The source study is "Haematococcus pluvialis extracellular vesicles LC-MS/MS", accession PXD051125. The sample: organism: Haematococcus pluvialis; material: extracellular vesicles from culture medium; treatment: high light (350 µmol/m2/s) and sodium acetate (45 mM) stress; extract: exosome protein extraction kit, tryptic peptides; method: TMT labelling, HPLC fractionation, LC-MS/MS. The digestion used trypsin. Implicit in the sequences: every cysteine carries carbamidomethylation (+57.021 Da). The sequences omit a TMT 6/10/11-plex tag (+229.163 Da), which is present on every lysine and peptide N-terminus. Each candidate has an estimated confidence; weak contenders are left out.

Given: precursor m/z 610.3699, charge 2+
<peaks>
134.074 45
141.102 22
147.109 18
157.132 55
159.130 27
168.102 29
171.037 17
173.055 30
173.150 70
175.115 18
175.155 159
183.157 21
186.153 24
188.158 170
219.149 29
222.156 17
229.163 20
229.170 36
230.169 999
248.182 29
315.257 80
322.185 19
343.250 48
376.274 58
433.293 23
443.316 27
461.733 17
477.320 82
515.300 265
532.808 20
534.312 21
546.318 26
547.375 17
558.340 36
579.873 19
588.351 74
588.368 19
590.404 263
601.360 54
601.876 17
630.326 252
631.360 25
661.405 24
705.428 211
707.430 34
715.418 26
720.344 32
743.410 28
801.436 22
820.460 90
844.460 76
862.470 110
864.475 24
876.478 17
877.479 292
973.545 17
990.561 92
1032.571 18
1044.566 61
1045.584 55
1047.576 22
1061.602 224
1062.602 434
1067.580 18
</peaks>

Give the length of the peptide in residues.
Residues: 7.

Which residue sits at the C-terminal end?
The residue is lysine (K).

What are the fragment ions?
| m/z | ion |
|---|---|
| 376.274 | y1+ |
| 477.320 | y2+ |
| 590.404 | y3+ |
| 705.428 | y4+ |
| 820.460 | y5+ |
| 877.479 | y6+ |
| 343.250 | b1+ |
| 515.300 | b3+ |
| 630.326 | b4+ |
| 743.410 | b5+ |
| 844.460 | b6+ |
| 315.257 | a1+ |
| 715.418 | a5+ |
| 601.360 | p-H2O++ |
| 230.169 | intact tag |

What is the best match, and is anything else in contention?
IGDDLTK
Certainty: 0.99

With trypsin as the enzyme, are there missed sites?
No missed sites.

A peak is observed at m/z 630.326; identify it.
The ion observed at m/z 630.326 is b4+. It represents the first 4 residues (IGDD), charge 1+.

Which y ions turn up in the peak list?
y1, y2, y3, y4, y5 and y6.

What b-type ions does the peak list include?
b1, b3, b4, b5 and b6.